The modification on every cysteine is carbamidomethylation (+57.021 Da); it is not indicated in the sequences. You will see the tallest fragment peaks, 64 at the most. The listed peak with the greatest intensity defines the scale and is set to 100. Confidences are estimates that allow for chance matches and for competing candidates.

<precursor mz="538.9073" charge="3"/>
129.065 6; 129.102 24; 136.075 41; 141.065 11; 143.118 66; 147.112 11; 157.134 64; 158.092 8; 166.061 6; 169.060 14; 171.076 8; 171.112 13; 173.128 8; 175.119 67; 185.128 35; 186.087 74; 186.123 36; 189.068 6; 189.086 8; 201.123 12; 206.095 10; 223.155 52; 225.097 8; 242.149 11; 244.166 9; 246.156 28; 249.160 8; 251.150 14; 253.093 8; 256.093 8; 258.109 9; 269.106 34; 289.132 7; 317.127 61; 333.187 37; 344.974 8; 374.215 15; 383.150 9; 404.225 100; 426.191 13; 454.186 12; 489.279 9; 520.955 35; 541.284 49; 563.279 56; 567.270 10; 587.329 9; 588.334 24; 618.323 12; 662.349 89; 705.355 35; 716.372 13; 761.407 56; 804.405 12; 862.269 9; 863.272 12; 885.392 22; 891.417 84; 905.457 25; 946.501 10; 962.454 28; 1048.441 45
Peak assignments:
175.119 → y1
246.156 → y2
333.187 → y3
404.225 → y4
541.284 → y5
1048.441 → y9
186.087 → b2
317.127 → b3
454.186 → b4
567.270 → b5
169.060 → b2-NH3
158.092 → a2
289.132 → a3
426.191 → a4
383.150 → internal NMH
136.075 → imm Y
Call: ANMHIYNDDHASAR
Reliability: confident, 99%
Competing matches: none
Formula: C66H99N23O23S; Calculated monoisotopic mass: 1613.7005 Da; Matched intensity: 35%; Bond coverage: 9 of 13; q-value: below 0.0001; From protein: Uncharacterized protein (LOC100778644, I1NA14); Location: 186-199; Organism: Glycine max; Precursor neutral mass: 1613.700 Da; Order taken from the database: A1-N2, Y6-D9
Likely also present: LAGESESNLR (2+, m/z 538.27): b2 185.128, b3 242.149, y4 489.279, y5 618.323, y6 705.355, y8 891.417, y9 962.454

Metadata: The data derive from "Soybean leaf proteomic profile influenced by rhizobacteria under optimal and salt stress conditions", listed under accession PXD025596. The sample derives from Glycine max. Leaf protein extracted with a plant total protein kit after methanol/acetone washes, tryptic digestion, shotgun LC-MS/MS on Orbitrap, Mascot search against soybean RefSeq. Sample details: material: leaf; setting: growth chamber, vermiculite; time: 28 days after planting. Proteolysis was carried out with trypsin. What were the spectra measured on? Q Exactive HF.